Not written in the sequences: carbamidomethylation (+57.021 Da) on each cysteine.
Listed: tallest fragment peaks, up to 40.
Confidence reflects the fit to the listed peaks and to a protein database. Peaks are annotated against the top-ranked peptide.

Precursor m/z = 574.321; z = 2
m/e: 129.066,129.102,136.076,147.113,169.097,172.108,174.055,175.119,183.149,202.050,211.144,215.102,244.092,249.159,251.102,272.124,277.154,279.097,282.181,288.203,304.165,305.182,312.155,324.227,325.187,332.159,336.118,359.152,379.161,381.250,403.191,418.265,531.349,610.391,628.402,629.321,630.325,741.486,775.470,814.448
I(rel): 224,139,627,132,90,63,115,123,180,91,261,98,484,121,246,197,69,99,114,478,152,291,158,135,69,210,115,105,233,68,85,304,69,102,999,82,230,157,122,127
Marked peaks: 147.11 y1; 305.18 y3; 418.27 y4; 531.35 y5; 628.40 y6; 741.49 y7; 129.07 b2; 244.09 b3; 129.10 y1-H2O; 610.39 y6-H2O; 183.15 internal LP-CO; 211.14 internal LP; 249.16 internal YL-CO; 251.10 internal DY-CO; 277.15 internal YL; 279.10 internal DY; 324.23 internal LPL; 336.12 internal GDY; 381.25 internal PLLG; 136.08 imm(Y)
First choice: AGDYLPLLGTK
Probability correct: 99%
Theoretical neutral mass: 1146.6285 Da
Matched intensity: 62%
Backbone bonds with an ion: 8 of 10

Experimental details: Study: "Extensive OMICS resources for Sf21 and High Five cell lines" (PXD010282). Species listed for the study: Spodoptera frugiperda and Trichoplusia ni. enzyme=trypsin. Where isotope peaks gave a fragment's charge, it was converted to its singly charged m/z.